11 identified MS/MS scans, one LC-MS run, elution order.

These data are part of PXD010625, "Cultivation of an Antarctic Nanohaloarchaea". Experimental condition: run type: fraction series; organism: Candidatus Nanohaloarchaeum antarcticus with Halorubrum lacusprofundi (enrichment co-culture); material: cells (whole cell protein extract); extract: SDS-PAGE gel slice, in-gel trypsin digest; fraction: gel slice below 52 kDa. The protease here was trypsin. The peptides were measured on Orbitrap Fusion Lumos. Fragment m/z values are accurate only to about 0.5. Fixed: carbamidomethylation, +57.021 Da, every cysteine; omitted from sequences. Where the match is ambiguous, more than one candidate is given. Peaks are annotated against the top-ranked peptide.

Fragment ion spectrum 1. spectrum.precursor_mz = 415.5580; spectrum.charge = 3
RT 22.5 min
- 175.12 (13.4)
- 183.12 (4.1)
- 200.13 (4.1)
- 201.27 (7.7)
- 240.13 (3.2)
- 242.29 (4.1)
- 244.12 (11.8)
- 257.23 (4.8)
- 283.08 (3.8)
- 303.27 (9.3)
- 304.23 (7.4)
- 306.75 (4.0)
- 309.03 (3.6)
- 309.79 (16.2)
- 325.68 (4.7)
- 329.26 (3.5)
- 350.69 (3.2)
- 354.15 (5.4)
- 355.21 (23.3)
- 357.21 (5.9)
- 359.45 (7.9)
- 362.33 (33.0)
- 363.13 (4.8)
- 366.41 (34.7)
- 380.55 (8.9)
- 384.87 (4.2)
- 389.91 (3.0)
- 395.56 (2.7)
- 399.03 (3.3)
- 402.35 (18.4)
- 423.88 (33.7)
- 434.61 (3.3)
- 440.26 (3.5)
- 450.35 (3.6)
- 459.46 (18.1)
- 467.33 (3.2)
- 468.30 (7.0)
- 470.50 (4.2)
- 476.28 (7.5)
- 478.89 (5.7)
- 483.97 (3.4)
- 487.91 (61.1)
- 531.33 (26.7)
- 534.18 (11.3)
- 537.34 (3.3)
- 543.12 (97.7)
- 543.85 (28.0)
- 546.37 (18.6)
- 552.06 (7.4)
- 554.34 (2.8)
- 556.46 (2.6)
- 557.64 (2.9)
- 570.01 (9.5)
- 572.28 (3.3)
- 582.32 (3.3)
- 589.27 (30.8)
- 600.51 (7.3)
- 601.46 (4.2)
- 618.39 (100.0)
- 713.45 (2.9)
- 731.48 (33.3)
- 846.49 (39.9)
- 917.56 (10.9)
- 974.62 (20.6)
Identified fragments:
y1 +R: 175.12
y2 +K: 303.27
y3 +V: 402.35
y4 +E: 531.33
y5 +S: 618.39
y5^2+: 309.79
y6 +L: 731.48
y6^2+: 366.41
y7 +D: 846.49
y7^2+: 423.88
y8 +A: 917.56
y8^2+: 459.46
y9 +G: 974.62
y9^2+: 487.91
y10^2+ +Q: 552.06
y6-H2O: 713.45
Sequence: AAQGADLSEVKR (confidence 99%)
Elemental formula: C51H89N17O19 | Precursor error: +0.1 ppm | Matched intensity: 50% | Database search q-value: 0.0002 | Order not fixed by the main ion series: none

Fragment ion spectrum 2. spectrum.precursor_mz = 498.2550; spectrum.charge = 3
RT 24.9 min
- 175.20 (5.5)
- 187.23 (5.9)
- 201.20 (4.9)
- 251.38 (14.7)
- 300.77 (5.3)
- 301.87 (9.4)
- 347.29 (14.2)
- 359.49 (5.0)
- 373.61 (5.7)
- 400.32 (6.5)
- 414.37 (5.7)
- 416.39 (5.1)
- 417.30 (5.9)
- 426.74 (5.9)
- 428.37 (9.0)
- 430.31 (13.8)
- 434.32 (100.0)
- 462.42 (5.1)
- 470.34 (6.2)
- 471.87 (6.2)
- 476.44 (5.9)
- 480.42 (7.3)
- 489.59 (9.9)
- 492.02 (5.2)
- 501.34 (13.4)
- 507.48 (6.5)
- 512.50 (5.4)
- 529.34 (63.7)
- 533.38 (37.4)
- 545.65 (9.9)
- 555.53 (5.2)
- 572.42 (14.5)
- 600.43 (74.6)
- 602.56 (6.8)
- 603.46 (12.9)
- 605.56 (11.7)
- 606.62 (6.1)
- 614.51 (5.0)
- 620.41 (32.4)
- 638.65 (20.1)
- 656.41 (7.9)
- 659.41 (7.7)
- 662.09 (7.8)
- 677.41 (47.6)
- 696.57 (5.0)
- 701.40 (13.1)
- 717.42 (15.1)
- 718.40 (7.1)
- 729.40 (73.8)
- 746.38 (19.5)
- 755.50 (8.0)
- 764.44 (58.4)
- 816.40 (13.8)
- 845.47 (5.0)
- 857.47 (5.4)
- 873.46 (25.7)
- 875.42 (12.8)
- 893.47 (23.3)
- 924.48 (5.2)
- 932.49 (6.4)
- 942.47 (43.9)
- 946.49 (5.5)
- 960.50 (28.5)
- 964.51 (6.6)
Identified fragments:
y1 +R: 175.20
y3 +AT: 347.29
y4 +S: 434.32
y5 +V: 533.38
y6 +S: 620.41
y7 +G: 677.41
y8 +S: 764.44
y9 +E: 893.47
y10 +A: 964.51
b3 +RSW: 430.31
b4 +V: 529.34
b5 +A: 600.43
b5^2+: 300.77
b6 +E: 729.40
b7 +S: 816.40
b8 +G: 873.46
b9 +S: 960.50
y4-NH3: 417.30
y10-H2O: 946.49
b8-H2O^2+: 428.37
b9-H2O: 942.47
a4: 501.34
a5: 572.42
a6: 701.40
Sequence: RSWVAESGSVSATR (confidence 99%)
Elemental formula: C62H101N21O22 | Precursor error: +0.1 ppm | Matched intensity: 70% | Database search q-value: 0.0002 | Order not fixed by the main ion series: R1-W3, A12-T13

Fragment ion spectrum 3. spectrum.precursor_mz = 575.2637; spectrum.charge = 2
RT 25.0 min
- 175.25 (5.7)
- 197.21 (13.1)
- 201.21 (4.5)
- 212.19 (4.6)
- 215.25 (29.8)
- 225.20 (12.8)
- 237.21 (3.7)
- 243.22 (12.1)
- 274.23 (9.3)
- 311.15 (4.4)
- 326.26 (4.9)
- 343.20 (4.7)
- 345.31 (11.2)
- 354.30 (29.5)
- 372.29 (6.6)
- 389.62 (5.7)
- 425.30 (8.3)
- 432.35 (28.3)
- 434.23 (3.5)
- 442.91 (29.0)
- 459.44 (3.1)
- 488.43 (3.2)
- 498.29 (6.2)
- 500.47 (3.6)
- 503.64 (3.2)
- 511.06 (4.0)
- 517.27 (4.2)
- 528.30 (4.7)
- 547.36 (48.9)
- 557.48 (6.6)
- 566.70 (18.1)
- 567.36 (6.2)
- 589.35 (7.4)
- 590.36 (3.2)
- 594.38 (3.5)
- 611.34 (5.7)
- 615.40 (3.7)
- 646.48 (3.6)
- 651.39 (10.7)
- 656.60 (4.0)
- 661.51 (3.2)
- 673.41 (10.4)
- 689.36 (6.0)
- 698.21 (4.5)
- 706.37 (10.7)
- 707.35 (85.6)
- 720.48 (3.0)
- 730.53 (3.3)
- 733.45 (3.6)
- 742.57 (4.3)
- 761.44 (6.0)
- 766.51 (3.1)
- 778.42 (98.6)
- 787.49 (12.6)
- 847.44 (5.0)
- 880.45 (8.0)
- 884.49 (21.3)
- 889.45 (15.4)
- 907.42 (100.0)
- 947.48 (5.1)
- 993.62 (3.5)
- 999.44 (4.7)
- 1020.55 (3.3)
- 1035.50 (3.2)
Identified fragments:
y1 +R: 175.25
y3 +GL: 345.31
y4 +S: 432.35
y5 +D: 547.36
y5^2+: 274.23
y6 +C: 707.35
y7 +A: 778.42
y8 +E: 907.42
y9 +L: 1020.55
b2 +EL: 243.22
b3 +E: 372.29
y6-H2O: 689.36
y7-NH3: 761.44
y8-H2O: 889.45
b2-H2O: 225.20
b4-H2O: 425.30
b7-H2O: 787.49
a2: 215.25
a9: 947.48
b3-H2O or y6^2+: 354.30
Sequence: ELEACDSGLR (confidence 99%)
Elemental formula: C45H76N14O19S | Precursor error: -0.3 ppm | Matched intensity: 66% | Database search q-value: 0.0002 | Order not fixed by the main ion series: G8-L9

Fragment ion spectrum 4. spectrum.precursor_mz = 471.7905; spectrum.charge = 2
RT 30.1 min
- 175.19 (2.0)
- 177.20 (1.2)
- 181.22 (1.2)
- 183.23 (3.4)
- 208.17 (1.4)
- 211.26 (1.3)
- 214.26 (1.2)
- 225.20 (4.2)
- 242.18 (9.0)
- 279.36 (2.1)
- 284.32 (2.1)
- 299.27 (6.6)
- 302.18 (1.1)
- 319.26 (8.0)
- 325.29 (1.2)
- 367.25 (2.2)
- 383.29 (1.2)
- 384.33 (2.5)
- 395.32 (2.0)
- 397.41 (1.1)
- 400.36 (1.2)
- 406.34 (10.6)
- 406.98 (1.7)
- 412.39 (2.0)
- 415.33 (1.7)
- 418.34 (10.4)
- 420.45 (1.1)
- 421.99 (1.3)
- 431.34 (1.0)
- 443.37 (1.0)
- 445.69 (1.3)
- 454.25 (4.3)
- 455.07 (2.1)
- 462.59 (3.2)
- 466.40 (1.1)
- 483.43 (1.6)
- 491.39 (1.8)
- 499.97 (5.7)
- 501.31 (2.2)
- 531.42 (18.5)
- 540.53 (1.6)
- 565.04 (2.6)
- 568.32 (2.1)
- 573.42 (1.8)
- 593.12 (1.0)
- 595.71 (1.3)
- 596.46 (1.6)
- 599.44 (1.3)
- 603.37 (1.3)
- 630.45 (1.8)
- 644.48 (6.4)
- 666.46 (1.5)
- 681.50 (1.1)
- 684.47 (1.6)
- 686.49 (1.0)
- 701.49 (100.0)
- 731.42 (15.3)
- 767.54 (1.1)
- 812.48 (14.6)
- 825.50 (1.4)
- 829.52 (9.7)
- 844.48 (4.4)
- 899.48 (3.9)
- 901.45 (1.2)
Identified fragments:
y3 +GSR: 319.26
y4 +V: 418.34
y5 +L: 531.42
y6 +L: 644.48
y7 +G: 701.49
y8 +Q: 829.52
b2 +LQ: 242.18
b3 +G: 299.27
b4 +L: 412.39
y8-NH3: 812.48
y8-H2O^2+: 406.34
b2-NH3: 225.20
b4-NH3: 395.32
a4: 384.33
Sequence: LQGLLVGSR (confidence 99%)
Elemental formula: C41H75N13O12 | Precursor error: +0.7 ppm | Matched intensity: 66% | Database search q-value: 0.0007 | Order not fixed by the main ion series: G7-R9

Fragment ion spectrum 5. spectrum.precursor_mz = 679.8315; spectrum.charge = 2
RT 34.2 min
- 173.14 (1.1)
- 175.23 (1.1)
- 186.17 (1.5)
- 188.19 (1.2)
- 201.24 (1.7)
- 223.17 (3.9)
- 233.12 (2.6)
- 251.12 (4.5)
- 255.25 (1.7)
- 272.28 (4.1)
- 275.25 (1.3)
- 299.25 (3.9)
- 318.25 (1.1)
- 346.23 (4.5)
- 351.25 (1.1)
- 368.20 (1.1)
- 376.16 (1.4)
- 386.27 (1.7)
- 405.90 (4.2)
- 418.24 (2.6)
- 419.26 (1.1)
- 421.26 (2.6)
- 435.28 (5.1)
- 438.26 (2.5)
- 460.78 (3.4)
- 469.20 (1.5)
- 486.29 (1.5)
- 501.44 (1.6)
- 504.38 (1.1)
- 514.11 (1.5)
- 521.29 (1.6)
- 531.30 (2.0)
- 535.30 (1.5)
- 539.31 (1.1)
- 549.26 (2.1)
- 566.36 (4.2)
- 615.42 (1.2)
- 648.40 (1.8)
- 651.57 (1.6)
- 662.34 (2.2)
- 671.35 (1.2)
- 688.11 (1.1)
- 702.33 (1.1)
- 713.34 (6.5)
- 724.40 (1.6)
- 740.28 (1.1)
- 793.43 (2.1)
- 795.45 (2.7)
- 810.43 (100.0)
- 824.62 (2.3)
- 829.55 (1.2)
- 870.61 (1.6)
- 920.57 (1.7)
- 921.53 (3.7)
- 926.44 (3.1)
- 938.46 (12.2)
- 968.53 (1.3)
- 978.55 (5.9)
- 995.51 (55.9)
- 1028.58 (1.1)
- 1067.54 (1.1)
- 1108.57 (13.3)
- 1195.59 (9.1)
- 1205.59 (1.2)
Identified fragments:
y2 +PR: 272.28
y3 +Y: 435.28
y4 +M: 566.36
y5 +F: 713.34
y6 +P: 810.43
y6^2+: 405.90
y7 +Q: 938.46
y8 +G: 995.51
y9 +I: 1108.57
y10 +S: 1195.59
b2 +YS: 251.12
b4 +IG: 421.26
y3-NH3: 418.24
y7-NH3: 921.53
y8-NH3: 978.55
b2-H2O: 233.12
b3-H2O: 346.23
a2: 223.17
Sequence: YSIGQPFMYPR (confidence 99%)
Elemental formula: C64H91N15O16S | Precursor error: -0.3 ppm | Matched intensity: 76% | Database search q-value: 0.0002 | Order not fixed by the main ion series: P10-R11

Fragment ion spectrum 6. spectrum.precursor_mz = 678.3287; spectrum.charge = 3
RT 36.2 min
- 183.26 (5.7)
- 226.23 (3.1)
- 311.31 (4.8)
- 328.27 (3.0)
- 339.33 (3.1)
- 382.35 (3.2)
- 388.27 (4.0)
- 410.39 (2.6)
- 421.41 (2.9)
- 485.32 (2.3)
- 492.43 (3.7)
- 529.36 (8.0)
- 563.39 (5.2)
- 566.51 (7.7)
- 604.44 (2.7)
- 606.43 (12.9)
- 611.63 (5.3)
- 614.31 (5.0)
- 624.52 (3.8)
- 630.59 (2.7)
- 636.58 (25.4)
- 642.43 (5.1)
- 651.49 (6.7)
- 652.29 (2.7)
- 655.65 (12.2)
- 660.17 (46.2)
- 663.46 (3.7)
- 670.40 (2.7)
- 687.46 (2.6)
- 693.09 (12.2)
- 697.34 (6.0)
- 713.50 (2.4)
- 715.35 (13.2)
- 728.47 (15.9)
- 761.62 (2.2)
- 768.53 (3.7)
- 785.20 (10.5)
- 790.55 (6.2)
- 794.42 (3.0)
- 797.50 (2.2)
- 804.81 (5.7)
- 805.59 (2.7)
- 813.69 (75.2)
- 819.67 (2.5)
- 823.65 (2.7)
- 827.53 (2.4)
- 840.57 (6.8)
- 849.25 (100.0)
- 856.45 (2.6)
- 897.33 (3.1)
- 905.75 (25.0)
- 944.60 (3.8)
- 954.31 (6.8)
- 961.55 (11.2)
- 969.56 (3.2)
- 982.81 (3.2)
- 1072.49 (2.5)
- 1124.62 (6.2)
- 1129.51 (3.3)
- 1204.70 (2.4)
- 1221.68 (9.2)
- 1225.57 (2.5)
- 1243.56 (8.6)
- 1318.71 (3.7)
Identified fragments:
y3 +VFR: 421.41
y4 +A: 492.43
y5 +N: 606.43
y6^2+ +A: 339.33
y7 +I: 790.55
y9 +GN: 961.55
y10 +Y: 1124.62
y11 +P: 1221.68
y12 +P: 1318.71
y12^2+: 660.17
y15^2+ +PET: 823.65
b4: 388.27
b5 +P: 485.32
b6 +E: 614.31
b7 +T: 715.35
b10 +PPY: 1072.49
b11 +G: 1129.51
b12 +N: 1243.56
b17^2+: 856.45
y11-NH3: 1204.70
b7-H2O: 697.34
b8-H2O: 794.42
b12-H2O: 1225.57
Sequence: ASNDPETPPYGNIANAVFR (confidence 99%)
Elemental formula: C89H133N25O30 | Precursor error: -0.4 ppm | Matched intensity: 29% | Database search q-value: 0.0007 | Order not fixed by the main ion series: A1-D4, F18-R19

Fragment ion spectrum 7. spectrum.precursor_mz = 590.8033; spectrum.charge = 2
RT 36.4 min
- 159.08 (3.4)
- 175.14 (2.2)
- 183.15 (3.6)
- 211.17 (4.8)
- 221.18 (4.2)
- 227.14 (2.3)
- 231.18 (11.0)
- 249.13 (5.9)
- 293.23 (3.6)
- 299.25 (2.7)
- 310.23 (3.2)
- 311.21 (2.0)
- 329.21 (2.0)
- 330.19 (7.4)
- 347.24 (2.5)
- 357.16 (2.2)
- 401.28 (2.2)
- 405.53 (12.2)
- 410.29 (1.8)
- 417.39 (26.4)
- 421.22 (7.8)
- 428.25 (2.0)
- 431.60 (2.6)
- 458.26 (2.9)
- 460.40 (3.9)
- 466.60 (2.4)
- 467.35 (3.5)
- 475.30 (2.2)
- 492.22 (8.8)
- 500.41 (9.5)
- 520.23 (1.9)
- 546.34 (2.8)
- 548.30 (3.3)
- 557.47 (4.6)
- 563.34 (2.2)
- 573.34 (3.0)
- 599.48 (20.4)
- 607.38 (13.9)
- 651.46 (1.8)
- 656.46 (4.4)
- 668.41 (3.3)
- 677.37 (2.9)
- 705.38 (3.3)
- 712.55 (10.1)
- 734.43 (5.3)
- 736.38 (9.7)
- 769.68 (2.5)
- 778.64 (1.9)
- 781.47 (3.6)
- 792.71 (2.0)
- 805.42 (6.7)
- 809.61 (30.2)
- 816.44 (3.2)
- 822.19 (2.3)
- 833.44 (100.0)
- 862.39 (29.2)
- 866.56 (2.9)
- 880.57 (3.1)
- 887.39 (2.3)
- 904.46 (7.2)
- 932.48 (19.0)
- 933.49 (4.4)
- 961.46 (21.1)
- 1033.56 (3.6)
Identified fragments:
y1 +R: 175.14
y3 +GD: 347.24
y4 +L: 460.40
y5 +F: 607.38
y6 +E: 736.38
y7 +P: 833.44
y8 +V: 932.48
y9 +T: 1033.56
b2 +FT: 249.13
y3-H2O: 329.21
b2-H2O: 231.18
a2: 221.18
a5: 546.34
y7^2+ or a4: 417.39
y8 isotope: 933.49
Sequence: FTVPEFLGDR (confidence 99%)
Elemental formula: C55H81N13O16 | Precursor error: -0.3 ppm | Matched intensity: 43% | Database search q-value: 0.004 | Order not fixed by the main ion series: G8-D9

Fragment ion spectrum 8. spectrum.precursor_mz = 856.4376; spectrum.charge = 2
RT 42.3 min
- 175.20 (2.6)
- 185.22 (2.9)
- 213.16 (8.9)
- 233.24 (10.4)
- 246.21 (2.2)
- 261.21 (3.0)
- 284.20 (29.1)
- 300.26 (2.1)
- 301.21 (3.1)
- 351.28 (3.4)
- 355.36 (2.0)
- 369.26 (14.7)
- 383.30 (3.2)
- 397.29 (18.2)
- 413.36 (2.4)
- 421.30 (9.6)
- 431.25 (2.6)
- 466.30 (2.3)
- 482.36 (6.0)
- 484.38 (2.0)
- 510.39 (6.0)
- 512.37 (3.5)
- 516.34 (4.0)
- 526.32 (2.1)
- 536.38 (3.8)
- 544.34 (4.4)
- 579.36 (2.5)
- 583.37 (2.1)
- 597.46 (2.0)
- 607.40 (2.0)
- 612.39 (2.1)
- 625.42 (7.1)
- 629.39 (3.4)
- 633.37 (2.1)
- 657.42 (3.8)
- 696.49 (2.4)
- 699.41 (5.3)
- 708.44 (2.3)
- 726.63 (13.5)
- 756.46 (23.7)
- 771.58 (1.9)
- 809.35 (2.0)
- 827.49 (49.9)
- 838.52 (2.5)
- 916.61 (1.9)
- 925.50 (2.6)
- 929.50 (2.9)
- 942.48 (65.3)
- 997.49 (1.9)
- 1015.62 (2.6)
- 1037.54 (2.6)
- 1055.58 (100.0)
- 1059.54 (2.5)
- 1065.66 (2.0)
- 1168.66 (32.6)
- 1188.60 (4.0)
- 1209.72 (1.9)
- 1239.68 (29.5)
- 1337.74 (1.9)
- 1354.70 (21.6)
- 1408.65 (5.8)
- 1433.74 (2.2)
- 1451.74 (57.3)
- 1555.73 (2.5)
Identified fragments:
y1 +R: 175.20
y3 +FV: 421.30
y4 +D: 536.38
y5 +Y: 699.41
y6 +G: 756.46
y7 +A: 827.49
y8 +D: 942.48
y9 +L: 1055.58
y10 +I: 1168.66
y11 +A: 1239.68
y12 +D: 1354.70
y13 +P: 1451.74
y13^2+: 726.63
b2 +FL: 261.21
b5 +PDA: 544.34
b6 +I: 657.42
y7-H2O: 809.35
y8-NH3: 925.50
y9-H2O: 1037.54
y12-NH3: 1337.74
y13-H2O: 1433.74
b5-H2O: 526.32
a2: 233.24
a5: 516.34
a6: 629.39
Sequence: FLPDAILDAGYDFVR (confidence 99%)
Elemental formula: C81H118N18O23 | Precursor error: -0.6 ppm | Matched intensity: 73% | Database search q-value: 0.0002 | Order not fixed by the main ion series: F1-L2, F13-V14

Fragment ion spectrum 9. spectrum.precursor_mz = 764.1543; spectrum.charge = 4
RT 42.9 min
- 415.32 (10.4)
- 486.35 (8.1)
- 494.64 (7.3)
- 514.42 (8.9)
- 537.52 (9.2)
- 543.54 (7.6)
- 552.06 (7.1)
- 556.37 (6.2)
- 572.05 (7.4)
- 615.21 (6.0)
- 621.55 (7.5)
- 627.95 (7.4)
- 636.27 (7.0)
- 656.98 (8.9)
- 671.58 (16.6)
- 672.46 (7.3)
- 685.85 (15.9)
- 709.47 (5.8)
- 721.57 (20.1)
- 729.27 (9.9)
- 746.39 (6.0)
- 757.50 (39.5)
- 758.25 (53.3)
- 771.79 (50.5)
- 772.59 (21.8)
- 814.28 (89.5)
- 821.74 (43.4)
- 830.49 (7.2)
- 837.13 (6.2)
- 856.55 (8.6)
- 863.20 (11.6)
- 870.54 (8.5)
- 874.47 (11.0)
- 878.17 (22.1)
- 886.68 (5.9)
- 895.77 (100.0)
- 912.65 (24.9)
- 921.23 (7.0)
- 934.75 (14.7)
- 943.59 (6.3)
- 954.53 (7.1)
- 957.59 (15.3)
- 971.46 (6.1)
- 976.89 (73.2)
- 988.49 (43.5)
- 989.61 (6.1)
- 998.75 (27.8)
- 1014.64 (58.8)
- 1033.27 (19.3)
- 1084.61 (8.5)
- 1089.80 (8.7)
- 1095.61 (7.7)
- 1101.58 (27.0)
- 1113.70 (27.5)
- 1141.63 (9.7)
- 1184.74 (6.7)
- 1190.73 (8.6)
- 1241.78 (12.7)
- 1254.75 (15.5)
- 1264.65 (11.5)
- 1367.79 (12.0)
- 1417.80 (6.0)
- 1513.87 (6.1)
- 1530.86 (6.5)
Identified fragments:
y11^2+: 671.58
y12^2+ +D: 729.27
y13 +G: 1513.87
y13^2+: 757.50
y14^2+ +I: 814.28
y15^2+ +Y: 895.77
y16^2+ +Y: 976.89
y20^2+: 1190.73
y21^2+ +K: 1254.75
y21^3+: 837.13
b8: 874.47
b9 +N: 988.49
b10 +I: 1101.58
b11 +Y: 1264.65
y15-H2O^2+: 886.68
b9-NH3: 971.46
b10-NH3: 1084.61
b9 isotope: 989.61
Sequence: SANCLKAENIYYIGDLIQRTEVELLK (confidence 90%)
Elemental formula: C135H221N35O43S | Precursor error: -0.7 ppm | Matched intensity: 42% | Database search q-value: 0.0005 | Order not fixed by the main ion series: S1-L5, A7-E8, L16-K26

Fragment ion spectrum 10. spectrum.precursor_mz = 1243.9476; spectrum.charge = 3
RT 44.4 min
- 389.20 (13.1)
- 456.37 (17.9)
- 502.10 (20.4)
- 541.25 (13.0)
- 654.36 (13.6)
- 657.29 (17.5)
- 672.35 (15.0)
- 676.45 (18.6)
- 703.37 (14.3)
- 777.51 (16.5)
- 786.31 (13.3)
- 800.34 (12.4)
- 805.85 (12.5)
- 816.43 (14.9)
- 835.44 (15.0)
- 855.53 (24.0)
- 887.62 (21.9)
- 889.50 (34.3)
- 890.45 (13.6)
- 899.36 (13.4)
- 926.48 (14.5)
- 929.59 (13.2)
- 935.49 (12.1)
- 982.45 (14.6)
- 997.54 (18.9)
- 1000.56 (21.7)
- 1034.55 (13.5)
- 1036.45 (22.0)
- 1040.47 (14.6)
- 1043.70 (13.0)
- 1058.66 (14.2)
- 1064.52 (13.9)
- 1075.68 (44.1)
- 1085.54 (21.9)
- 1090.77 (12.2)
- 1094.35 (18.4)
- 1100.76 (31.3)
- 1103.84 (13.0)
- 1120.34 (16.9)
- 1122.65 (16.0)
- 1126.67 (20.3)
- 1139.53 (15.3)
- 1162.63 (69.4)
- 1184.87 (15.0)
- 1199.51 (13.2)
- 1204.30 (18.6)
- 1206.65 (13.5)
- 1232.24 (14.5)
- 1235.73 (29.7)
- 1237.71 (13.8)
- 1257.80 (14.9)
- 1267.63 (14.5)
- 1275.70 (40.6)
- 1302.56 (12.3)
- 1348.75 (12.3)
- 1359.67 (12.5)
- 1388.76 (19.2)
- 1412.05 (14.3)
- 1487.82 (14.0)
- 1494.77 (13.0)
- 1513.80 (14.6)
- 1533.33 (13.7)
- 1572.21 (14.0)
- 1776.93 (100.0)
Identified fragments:
y6: 676.45
y7 +T: 777.51
y7^2+: 389.20
y10 +GQL: 1075.68
y11 +S: 1162.63
y12 +I: 1275.70
y13 +L: 1388.76
y16 +PMC: 1776.93
y21^2+: 1100.76
b7: 672.35
b8 +Y: 835.44
b9 +F: 982.45
b18^2+: 899.36
y9-H2O: 1000.56
y12-H2O: 1257.80
b6-H2O: 541.25
b7-H2O: 654.36
Sequence: SDALDGLYFTGSTTTPGIGVPMCLISGQLTAEELSK (confidence 90%)
Elemental formula: C162H261N39O57S2 | Precursor error: +1.2 ppm | Matched intensity: 39% | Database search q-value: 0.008 | Order not fixed by the main ion series: S1-L7, T10-T15, P16-I18, G19-V20, P21-C23, G27-L29, A31-K36

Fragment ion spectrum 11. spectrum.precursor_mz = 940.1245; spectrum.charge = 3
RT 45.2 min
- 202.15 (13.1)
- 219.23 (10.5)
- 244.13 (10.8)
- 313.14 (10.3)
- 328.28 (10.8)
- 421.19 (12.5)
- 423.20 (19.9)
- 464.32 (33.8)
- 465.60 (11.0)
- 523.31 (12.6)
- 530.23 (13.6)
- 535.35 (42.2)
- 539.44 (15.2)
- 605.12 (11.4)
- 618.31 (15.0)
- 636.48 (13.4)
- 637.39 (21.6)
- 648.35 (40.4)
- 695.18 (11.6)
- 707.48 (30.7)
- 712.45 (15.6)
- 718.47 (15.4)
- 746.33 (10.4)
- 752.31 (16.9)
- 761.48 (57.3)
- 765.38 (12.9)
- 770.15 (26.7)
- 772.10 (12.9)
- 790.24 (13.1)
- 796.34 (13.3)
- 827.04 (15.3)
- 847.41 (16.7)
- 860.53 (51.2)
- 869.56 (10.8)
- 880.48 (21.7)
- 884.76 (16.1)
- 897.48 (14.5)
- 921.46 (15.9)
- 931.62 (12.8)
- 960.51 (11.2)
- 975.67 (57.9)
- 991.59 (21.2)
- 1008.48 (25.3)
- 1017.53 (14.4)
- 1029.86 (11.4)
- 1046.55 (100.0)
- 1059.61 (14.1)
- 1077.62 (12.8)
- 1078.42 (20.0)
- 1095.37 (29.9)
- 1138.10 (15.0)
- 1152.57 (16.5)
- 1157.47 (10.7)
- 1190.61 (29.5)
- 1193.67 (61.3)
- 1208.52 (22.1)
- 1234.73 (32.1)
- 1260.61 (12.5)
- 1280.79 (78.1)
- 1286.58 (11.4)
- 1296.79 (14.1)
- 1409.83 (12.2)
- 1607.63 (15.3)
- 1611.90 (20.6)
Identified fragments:
y4: 464.32
y5 +A: 535.35
y6 +L: 648.35
y7 +I: 761.48
y8 +V: 860.53
y9 +D: 975.67
y10 +A: 1046.55
y11 +F: 1193.67
y12 +S: 1280.79
y13 +E: 1409.83
b2 +FA: 219.23
b4 +FG: 423.20
b6 +VD: 637.39
b7 +Q: 765.38
b8 +D: 880.48
b9 +Q: 1008.48
b10 +S: 1095.37
b11 +I: 1208.52
b14^2+ +SNE: 770.15
b10-NH3: 1078.42
b11-H2O: 1190.61
Sequence: FAFGVDQDQSISNESFADVILASMVK (confidence 99%)
Elemental formula: C125H192N30O42S | Precursor error: -0.5 ppm | Matched intensity: 55% | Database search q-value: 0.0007 | Order not fixed by the main ion series: F1-A2, F3-G4, V5-D6, S12-N13, S23-K26